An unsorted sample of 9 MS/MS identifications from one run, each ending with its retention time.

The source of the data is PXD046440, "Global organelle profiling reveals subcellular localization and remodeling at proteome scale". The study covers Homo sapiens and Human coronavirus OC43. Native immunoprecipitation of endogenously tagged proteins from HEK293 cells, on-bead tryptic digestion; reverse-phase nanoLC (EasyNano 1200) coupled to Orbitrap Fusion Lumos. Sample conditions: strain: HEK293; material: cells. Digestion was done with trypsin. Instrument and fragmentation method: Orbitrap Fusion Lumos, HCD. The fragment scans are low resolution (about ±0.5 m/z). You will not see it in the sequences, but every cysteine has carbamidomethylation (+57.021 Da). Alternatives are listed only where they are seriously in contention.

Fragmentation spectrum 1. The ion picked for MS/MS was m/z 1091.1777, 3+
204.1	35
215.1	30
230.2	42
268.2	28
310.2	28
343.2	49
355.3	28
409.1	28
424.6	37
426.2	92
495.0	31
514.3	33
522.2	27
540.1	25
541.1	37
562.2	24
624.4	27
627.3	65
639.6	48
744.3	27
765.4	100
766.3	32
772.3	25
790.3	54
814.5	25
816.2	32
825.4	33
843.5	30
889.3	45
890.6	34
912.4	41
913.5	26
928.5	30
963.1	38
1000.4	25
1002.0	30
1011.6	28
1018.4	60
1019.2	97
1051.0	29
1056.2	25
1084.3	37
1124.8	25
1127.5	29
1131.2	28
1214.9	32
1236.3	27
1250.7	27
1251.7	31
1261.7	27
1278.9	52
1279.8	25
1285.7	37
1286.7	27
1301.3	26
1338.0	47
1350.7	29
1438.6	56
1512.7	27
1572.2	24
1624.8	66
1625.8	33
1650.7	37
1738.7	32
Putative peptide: HFQTLYVEPGLCLCDCPGLVM(ox)PSFVSTK
Estimated confidence: 99%
Fragment ions:
204.1	35	n/a
215.1	30	n/a
230.2	42	n/a
268.2	28	n/a
310.2	28	n/a
343.2	49	n/a
355.3	28	n/a
409.1	28	n/a
424.6	37	n/a
426.2	92	n/a
495.0	31	n/a
514.3	33	b4
522.2	27	n/a
540.1	25	n/a
541.1	37	n/a
562.2	24	n/a
624.4	27	n/a
627.3	65	b5
639.6	48	n/a
744.3	27	n/a
765.4	100	y7
766.3	32	y7+i
772.3	25	b6-H2O
790.3	54	b6
814.5	25	n/a
816.2	32	n/a
825.4	33	n/a
843.5	30	n/a
889.3	45	b7
890.6	34	n/a
912.4	41	y8
913.5	26	y8+i
928.5	30	n/a
963.1	38	n/a
1000.4	25	b8-H2O
1002.0	30	n/a
1011.6	28	y9
1018.4	60	b8
1019.2	97	n/a
1051.0	29	n/a
1056.2	25	n/a
1084.3	37	n/a
1124.8	25	y10
1127.5	29	y20^2
1131.2	28	b19^2
1214.9	32	n/a
1236.3	27	n/a
1250.7	27	n/a
1251.7	31	n/a
1261.7	27	y12-NH3
1278.9	52	y12
1279.8	25	y12+i
1285.7	37	b11
1286.7	27	b11+i
1301.3	26	n/a
1338.0	47	n/a
1350.7	29	n/a
1438.6	56	y13
1512.7	27	b26^2
1572.2	24	n/a
1624.8	66	n/a
1625.8	33	n/a
1650.7	37	n/a
1738.7	32	n/a
RT: 58.3 min

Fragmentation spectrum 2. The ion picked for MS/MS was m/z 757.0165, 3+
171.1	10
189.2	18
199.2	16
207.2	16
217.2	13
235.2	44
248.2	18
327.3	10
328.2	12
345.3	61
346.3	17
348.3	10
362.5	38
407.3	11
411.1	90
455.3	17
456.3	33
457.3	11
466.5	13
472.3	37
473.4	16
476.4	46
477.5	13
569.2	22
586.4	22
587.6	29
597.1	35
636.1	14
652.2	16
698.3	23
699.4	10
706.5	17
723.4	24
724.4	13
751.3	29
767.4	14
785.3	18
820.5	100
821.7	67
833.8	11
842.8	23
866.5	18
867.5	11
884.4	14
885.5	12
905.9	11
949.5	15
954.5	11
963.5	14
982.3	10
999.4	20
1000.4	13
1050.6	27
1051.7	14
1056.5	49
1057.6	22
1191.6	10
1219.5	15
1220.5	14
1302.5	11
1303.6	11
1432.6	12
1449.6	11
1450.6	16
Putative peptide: DTENHTSVDGYTEPHIQPTK
Estimated confidence: 99%
Fragment ions:
171.1	10	n/a
189.2	18	a2
199.2	16	b2-H2O
207.2	16	n/a
217.2	13	b2
235.2	44	n/a
248.2	18	y2
327.3	10	y3-H2O
328.2	12	y3-NH3 or b3-H2O
345.3	61	y3
346.3	17	n/a
348.3	10	n/a
362.5	38	y6^2
407.3	11	n/a
411.1	90	y7^2
455.3	17	y4-H2O
456.3	33	y4-NH3
457.3	11	y4-NH3+i
466.5	13	n/a
472.3	37	n/a
473.4	16	n/a
476.4	46	n/a
477.5	13	n/a
569.2	22	a5
586.4	22	y5
587.6	29	n/a
597.1	35	b5
636.1	14	y11^2
652.2	16	n/a
698.3	23	b6
699.4	10	b6+i
706.5	17	n/a
723.4	24	y6
724.4	13	y6+i
751.3	29	precursor-H2O^3
767.4	14	b7-H2O
785.3	18	b7
820.5	100	y7
821.7	67	y7+i
833.8	11	n/a
842.8	23	b15^2
866.5	18	b8-H2O
867.5	11	b8-H2O+i
884.4	14	b8
885.5	12	n/a
905.9	11	y16^2
949.5	15	y8
954.5	11	n/a
963.5	14	n/a
982.3	10	b9-NH3
999.4	20	b9
1000.4	13	b9+i
1050.6	27	y9
1051.7	14	y9+i
1056.5	49	b10
1057.6	22	b10+i
1191.6	10	n/a
1219.5	15	b11
1220.5	14	b11+i
1302.5	11	b12-H2O
1303.6	11	n/a
1432.6	12	b13-NH3
1449.6	11	b13
1450.6	16	n/a
RT: 22.6 min

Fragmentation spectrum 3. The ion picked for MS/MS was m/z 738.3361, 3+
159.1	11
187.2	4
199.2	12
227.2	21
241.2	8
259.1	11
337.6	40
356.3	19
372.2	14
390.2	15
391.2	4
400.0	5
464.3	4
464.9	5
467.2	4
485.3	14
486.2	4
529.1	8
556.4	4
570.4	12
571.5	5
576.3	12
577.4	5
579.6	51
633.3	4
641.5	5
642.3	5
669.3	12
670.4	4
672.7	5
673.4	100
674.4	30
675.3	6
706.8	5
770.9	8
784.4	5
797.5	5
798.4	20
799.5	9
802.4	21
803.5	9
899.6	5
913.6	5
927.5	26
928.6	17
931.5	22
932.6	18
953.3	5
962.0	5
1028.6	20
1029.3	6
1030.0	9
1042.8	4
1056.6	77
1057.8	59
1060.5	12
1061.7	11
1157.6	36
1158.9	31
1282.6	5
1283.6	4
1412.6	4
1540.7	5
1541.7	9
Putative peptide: SQRPSLEEEPEEEPGEGGTR
Estimated confidence: 99%
Fragment ions:
159.1	11	n/a
187.2	4	n/a
199.2	12	n/a
227.2	21	n/a
241.2	8	n/a
259.1	11	y2-NH3
337.6	40	y7^2
356.3	19	n/a
372.2	14	b3
390.2	15	y4
391.2	4	y4+i
400.0	5	n/a
464.3	4	b8^2
464.9	5	n/a
467.2	4	n/a
485.3	14	n/a
486.2	4	n/a
529.1	8	b9^2
556.4	4	b5
570.4	12	y11-H2O^2
571.5	5	n/a
576.3	12	y6
577.4	5	n/a
579.6	51	y11^2
633.3	4	n/a
641.5	5	a6
642.3	5	n/a
669.3	12	b6
670.4	4	b6+i
672.7	5	n/a
673.4	100	y7
674.4	30	y7+i
675.3	6	n/a
706.8	5	n/a
770.9	8	b13^2
784.4	5	y8-H2O
797.5	5	n/a
798.4	20	b7
799.5	9	b7+i
802.4	21	y8
803.5	9	y8+i
899.6	5	a8
913.6	5	n/a
927.5	26	b8
928.6	17	b8+i
931.5	22	y9
932.6	18	n/a
953.3	5	n/a
962.0	5	n/a
1028.6	20	a9
1029.3	6	n/a
1030.0	9	n/a
1042.8	4	n/a
1056.6	77	b9
1057.8	59	b9+i
1060.5	12	y10
1061.7	11	n/a
1157.6	36	y11
1158.9	31	n/a
1282.6	5	b11
1283.6	4	b11+i
1412.6	4	n/a
1540.7	5	b13
1541.7	9	n/a
RT: 19.9 min

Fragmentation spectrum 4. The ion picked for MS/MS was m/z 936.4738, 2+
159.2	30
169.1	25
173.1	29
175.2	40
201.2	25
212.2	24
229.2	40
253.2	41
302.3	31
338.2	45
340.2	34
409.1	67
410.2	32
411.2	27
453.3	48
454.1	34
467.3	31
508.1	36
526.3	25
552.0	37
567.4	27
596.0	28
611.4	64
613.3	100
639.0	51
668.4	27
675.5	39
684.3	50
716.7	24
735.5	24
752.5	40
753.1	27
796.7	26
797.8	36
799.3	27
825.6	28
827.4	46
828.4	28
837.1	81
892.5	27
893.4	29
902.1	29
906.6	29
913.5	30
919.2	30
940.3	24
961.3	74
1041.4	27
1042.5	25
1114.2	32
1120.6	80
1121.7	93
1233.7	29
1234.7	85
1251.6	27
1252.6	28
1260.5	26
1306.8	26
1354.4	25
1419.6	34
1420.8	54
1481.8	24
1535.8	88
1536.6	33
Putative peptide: LSHDWLCYLAPEIVR
Estimated confidence: 99%
Fragment ions:
159.2	30	W immonium
169.1	25	n/a
173.1	29	a2
175.2	40	y1
201.2	25	b2
212.2	24	n/a
229.2	40	n/a
253.2	41	n/a
302.3	31	n/a
338.2	45	b3
340.2	34	n/a
409.1	67	n/a
410.2	32	n/a
411.2	27	n/a
453.3	48	b4
454.1	34	n/a
467.3	31	n/a
508.1	36	n/a
526.3	25	n/a
552.0	37	n/a
567.4	27	n/a
596.0	28	n/a
611.4	64	n/a
613.3	100	y5
639.0	51	n/a
668.4	27	n/a
675.5	39	n/a
684.3	50	y6
716.7	24	n/a
735.5	24	n/a
752.5	40	b6
753.1	27	n/a
796.7	26	n/a
797.8	36	y7
799.3	27	n/a
825.6	28	n/a
827.4	46	n/a
828.4	28	n/a
837.1	81	n/a
892.5	27	n/a
893.4	29	n/a
902.1	29	n/a
906.6	29	n/a
913.5	30	n/a
919.2	30	n/a
940.3	24	n/a
961.3	74	n/a
1041.4	27	n/a
1042.5	25	n/a
1114.2	32	n/a
1120.6	80	y9
1121.7	93	n/a
1233.7	29	y10
1234.7	85	n/a
1251.6	27	n/a
1252.6	28	n/a
1260.5	26	n/a
1306.8	26	n/a
1354.4	25	n/a
1419.6	34	y11
1420.8	54	n/a
1481.8	24	n/a
1535.8	88	n/a
1536.6	33	n/a
RT: 58.9 min

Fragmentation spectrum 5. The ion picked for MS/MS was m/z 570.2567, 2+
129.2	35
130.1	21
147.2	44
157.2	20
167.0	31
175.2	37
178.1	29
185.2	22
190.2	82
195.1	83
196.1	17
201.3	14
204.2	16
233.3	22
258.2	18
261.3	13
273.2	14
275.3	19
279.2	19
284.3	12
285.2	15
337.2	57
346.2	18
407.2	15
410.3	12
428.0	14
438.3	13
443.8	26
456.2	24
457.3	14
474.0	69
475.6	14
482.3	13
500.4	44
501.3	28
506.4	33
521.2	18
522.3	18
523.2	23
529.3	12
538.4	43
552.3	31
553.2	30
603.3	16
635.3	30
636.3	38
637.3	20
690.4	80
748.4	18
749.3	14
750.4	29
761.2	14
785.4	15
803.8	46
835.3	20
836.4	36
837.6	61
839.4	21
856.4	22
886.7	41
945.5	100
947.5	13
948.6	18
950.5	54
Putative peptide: (ac)-M(ox)M(ox)LSEQAQK
Estimated confidence: 99%
Fragment ions:
129.2	35	y1-H2O
130.1	21	n/a
147.2	44	y1
157.2	20	n/a
167.0	31	n/a
175.2	37	n/a
178.1	29	n/a
185.2	22	n/a
190.2	82	b1
195.1	83	n/a
196.1	17	n/a
201.3	14	n/a
204.2	16	n/a
233.3	22	n/a
258.2	18	y2-NH3
261.3	13	n/a
273.2	14	n/a
275.3	19	y2
279.2	19	n/a
284.3	12	n/a
285.2	15	n/a
337.2	57	b2
346.2	18	y3
407.2	15	n/a
410.3	12	n/a
428.0	14	n/a
438.3	13	n/a
443.8	26	n/a
456.2	24	n/a
457.3	14	n/a
474.0	69	n/a
475.6	14	n/a
482.3	13	n/a
500.4	44	n/a
501.3	28	n/a
506.4	33	n/a
521.2	18	n/a
522.3	18	n/a
523.2	23	n/a
529.3	12	n/a
538.4	43	n/a
552.3	31	n/a
553.2	30	n/a
603.3	16	y5
635.3	30	n/a
636.3	38	n/a
637.3	20	n/a
690.4	80	y6
748.4	18	n/a
749.3	14	n/a
750.4	29	n/a
761.2	14	n/a
785.4	15	n/a
803.8	46	n/a
835.3	20	n/a
836.4	36	n/a
837.6	61	n/a
839.4	21	n/a
856.4	22	n/a
886.7	41	n/a
945.5	100	n/a
947.5	13	n/a
948.6	18	n/a
950.5	54	y8
RT: 17.2 min

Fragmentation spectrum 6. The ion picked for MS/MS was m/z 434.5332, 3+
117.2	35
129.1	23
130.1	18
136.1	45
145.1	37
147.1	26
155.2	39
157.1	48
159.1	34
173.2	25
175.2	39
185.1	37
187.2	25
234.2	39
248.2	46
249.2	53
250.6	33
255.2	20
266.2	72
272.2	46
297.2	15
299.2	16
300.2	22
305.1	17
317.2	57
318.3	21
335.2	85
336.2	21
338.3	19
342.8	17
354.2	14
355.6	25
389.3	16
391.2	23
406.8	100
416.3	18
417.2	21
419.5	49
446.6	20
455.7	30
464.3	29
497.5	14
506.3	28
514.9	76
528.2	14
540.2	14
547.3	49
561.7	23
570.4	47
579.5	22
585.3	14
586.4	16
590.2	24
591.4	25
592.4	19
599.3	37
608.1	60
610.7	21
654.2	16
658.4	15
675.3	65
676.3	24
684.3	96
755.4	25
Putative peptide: SGETDHQQFPR
Estimated confidence: 99%
Fragment ions:
117.2	35	n/a
129.1	23	n/a
130.1	18	n/a
136.1	45	n/a
145.1	37	b2
147.1	26	n/a
155.2	39	n/a
157.1	48	y1-H2O
159.1	34	n/a
173.2	25	n/a
175.2	39	y1
185.1	37	n/a
187.2	25	n/a
234.2	39	n/a
248.2	46	n/a
249.2	53	n/a
250.6	33	n/a
255.2	20	y2-NH3
266.2	72	n/a
272.2	46	y2
297.2	15	n/a
299.2	16	n/a
300.2	22	n/a
305.1	17	b6-H2O^2
317.2	57	n/a
318.3	21	n/a
335.2	85	n/a
336.2	21	n/a
338.3	19	y5^2
342.8	17	n/a
354.2	14	n/a
355.6	25	n/a
389.3	16	n/a
391.2	23	n/a
406.8	100	y6^2
416.3	18	n/a
417.2	21	n/a
419.5	49	n/a
446.6	20	n/a
455.7	30	n/a
464.3	29	y7^2
497.5	14	n/a
506.3	28	n/a
514.9	76	y8^2
528.2	14	n/a
540.2	14	n/a
547.3	49	y4
561.7	23	n/a
570.4	47	n/a
579.5	22	y9^2
585.3	14	n/a
586.4	16	n/a
590.2	24	n/a
591.4	25	n/a
592.4	19	n/a
599.3	37	n/a
608.1	60	y10^2
610.7	21	n/a
654.2	16	n/a
658.4	15	n/a
675.3	65	y5
676.3	24	y5+i
684.3	96	n/a
755.4	25	b7
RT: 11.6 min

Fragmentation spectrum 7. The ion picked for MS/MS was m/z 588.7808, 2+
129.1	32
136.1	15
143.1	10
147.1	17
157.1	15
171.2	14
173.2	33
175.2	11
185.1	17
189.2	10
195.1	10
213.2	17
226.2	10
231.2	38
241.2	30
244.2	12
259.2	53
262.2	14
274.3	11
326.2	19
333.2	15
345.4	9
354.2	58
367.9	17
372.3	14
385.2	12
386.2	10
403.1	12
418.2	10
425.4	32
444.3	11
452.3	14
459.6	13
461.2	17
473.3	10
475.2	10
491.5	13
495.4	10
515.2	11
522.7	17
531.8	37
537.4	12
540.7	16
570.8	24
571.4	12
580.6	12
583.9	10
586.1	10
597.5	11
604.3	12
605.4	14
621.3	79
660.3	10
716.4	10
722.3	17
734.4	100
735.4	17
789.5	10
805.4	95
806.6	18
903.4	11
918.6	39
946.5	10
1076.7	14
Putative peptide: EELALCQADK
Estimated confidence: 99%
Fragment ions:
129.1	32	y1-H2O
136.1	15	n/a
143.1	10	n/a
147.1	17	y1
157.1	15	n/a
171.2	14	n/a
173.2	33	n/a
175.2	11	n/a
185.1	17	n/a
189.2	10	n/a
195.1	10	n/a
213.2	17	n/a
226.2	10	n/a
231.2	38	a2
241.2	30	b2-H2O
244.2	12	n/a
259.2	53	b2
262.2	14	y2
274.3	11	n/a
326.2	19	n/a
333.2	15	y3
345.4	9	n/a
354.2	58	b3-H2O
367.9	17	y6^2
372.3	14	b3
385.2	12	n/a
386.2	10	n/a
403.1	12	n/a
418.2	10	n/a
425.4	32	n/a
444.3	11	y4-NH3
452.3	14	n/a
459.6	13	n/a
461.2	17	y4
473.3	10	n/a
475.2	10	n/a
491.5	13	n/a
495.4	10	n/a
515.2	11	n/a
522.7	17	n/a
531.8	37	n/a
537.4	12	n/a
540.7	16	n/a
570.8	24	n/a
571.4	12	n/a
580.6	12	n/a
583.9	10	n/a
586.1	10	n/a
597.5	11	n/a
604.3	12	y5-NH3
605.4	14	n/a
621.3	79	y5
660.3	10	n/a
716.4	10	b6
722.3	17	n/a
734.4	100	y6
735.4	17	y6+i
789.5	10	n/a
805.4	95	y7
806.6	18	y7+i
903.4	11	n/a
918.6	39	y8
946.5	10	n/a
1076.7	14	n/a
RT: 22.4 min

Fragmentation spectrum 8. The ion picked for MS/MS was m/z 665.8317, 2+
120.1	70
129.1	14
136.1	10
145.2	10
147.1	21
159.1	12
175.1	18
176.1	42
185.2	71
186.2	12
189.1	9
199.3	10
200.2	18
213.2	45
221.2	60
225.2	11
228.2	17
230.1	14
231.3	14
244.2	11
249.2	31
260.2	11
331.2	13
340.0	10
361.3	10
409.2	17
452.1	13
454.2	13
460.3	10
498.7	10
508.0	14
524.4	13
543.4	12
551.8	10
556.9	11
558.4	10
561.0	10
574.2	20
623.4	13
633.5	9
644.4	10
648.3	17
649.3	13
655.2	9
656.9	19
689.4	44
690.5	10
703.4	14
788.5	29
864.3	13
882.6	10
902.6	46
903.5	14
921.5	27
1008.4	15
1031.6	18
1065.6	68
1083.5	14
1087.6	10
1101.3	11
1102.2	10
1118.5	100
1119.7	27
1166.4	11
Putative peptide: VLSENVDNGLDR
Estimated confidence: 99%
Fragment ions:
120.1	70	n/a
129.1	14	n/a
136.1	10	n/a
145.2	10	n/a
147.1	21	n/a
159.1	12	n/a
175.1	18	y1
176.1	42	n/a
185.2	71	a2
186.2	12	n/a
189.1	9	n/a
199.3	10	n/a
200.2	18	n/a
213.2	45	b2
221.2	60	n/a
225.2	11	n/a
228.2	17	n/a
230.1	14	n/a
231.3	14	n/a
244.2	11	n/a
249.2	31	n/a
260.2	11	n/a
331.2	13	n/a
340.0	10	n/a
361.3	10	n/a
409.2	17	n/a
452.1	13	n/a
454.2	13	n/a
460.3	10	y4
498.7	10	n/a
508.0	14	n/a
524.4	13	n/a
543.4	12	b5
551.8	10	n/a
556.9	11	n/a
558.4	10	n/a
561.0	10	n/a
574.2	20	y5
623.4	13	n/a
633.5	9	n/a
644.4	10	n/a
648.3	17	n/a
649.3	13	n/a
655.2	9	n/a
656.9	19	precursor-H2O^2
689.4	44	y6
690.5	10	y6+i
703.4	14	n/a
788.5	29	y7
864.3	13	n/a
882.6	10	n/a
902.6	46	y8
903.5	14	y8+i
921.5	27	n/a
1008.4	15	n/a
1031.6	18	y9
1065.6	68	n/a
1083.5	14	n/a
1087.6	10	n/a
1101.3	11	n/a
1102.2	10	n/a
1118.5	100	y10
1119.7	27	y10+i
1166.4	11	n/a
RT: 23.9 min

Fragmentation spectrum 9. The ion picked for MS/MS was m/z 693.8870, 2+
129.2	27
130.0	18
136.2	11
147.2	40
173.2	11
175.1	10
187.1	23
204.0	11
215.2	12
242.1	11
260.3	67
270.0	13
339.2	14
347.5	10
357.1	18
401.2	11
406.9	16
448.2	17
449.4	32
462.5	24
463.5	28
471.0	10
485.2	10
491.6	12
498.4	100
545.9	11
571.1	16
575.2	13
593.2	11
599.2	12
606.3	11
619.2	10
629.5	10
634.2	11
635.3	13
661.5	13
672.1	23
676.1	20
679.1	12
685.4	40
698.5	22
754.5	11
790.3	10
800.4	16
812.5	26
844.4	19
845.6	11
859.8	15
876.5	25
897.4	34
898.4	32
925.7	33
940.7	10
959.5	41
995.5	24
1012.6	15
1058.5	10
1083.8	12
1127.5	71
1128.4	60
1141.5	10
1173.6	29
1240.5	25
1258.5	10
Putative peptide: RATGVNVNISDLK
Estimated confidence: 99%
Fragment ions:
129.2	27	a1 or y1-H2O
130.0	18	n/a
136.2	11	n/a
147.2	40	y1
173.2	11	n/a
175.1	10	n/a
187.1	23	n/a
204.0	11	n/a
215.2	12	n/a
242.1	11	n/a
260.3	67	y2
270.0	13	n/a
339.2	14	n/a
347.5	10	n/a
357.1	18	n/a
401.2	11	n/a
406.9	16	b8^2
448.2	17	n/a
449.4	32	n/a
462.5	24	y4
463.5	28	n/a
471.0	10	n/a
485.2	10	b5
491.6	12	n/a
498.4	100	n/a
545.9	11	n/a
571.1	16	n/a
575.2	13	y5
593.2	11	n/a
599.2	12	b6
606.3	11	n/a
619.2	10	n/a
629.5	10	n/a
634.2	11	n/a
635.3	13	n/a
661.5	13	n/a
672.1	23	n/a
676.1	20	n/a
679.1	12	n/a
685.4	40	n/a
698.5	22	b7
754.5	11	n/a
790.3	10	n/a
800.4	16	n/a
812.5	26	b8
844.4	19	n/a
845.6	11	n/a
859.8	15	n/a
876.5	25	n/a
897.4	34	n/a
898.4	32	n/a
925.7	33	b9
940.7	10	n/a
959.5	41	n/a
995.5	24	b10-NH3
1012.6	15	b10
1058.5	10	y10
1083.8	12	n/a
1127.5	71	b11
1128.4	60	b11+i
1141.5	10	n/a
1173.6	29	n/a
1240.5	25	b12
1258.5	10	n/a
RT: 26.6 min